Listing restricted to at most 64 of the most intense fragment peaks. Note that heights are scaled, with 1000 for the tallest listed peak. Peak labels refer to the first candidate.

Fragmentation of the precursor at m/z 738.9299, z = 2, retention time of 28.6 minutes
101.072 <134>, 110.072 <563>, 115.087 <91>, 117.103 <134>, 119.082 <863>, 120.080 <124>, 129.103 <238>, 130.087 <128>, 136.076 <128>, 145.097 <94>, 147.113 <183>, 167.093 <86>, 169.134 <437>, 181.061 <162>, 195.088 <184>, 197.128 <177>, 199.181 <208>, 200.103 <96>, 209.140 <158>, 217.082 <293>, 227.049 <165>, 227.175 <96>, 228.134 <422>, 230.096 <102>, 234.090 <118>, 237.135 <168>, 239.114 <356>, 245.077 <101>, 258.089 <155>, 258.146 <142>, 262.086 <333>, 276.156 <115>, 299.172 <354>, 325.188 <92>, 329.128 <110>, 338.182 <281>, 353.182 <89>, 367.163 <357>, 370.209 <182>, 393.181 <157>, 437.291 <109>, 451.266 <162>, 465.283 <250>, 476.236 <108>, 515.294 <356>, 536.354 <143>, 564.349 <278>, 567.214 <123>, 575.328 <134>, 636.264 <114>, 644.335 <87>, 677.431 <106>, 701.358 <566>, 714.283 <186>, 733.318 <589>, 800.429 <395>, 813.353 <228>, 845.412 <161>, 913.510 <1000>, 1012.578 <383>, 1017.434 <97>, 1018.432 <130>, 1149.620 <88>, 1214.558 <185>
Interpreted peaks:
ion	m/z
y9	913.51
y7	701.36
imm(H)	110.07
y8	800.43
y10	1012.58
y5	515.29
int(THV)	338.18
b5	564.35
b4	465.28
a2	199.18
int(ITHV)	451.27
a5	536.35
y11++	575.33
b6	677.43
b2	227.18
y6	644.34
First choice: LITHVLVGEPVGSR
How sure: high
Other contenders: -
Precursor error: -0.5 ppm
Share of listed intensity explained: 35%
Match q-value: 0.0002
Precursor neutral mass: 1475.845 Da

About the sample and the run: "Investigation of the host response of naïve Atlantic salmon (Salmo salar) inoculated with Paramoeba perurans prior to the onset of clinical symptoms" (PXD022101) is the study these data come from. Organism of origin: Salmo salar. Naive Atlantic salmon were challenged with the amoeba Paramoeba perurans, the cause of amoebic gill disease, and gill and serum were sampled from unchallenged controls and at 2, 3, 4, 7, 9, 11 and 14 days post-inoculation (four fish per timepoint). Label-free proteomics compared each timepoint with naive controls to characterise the early host immune response. This deposit holds serum runs only. Experimental condition: material: blood serum. Digested with trypsin. The mass spectrometer used was Q Exactive, with HCD as the fragmentation method.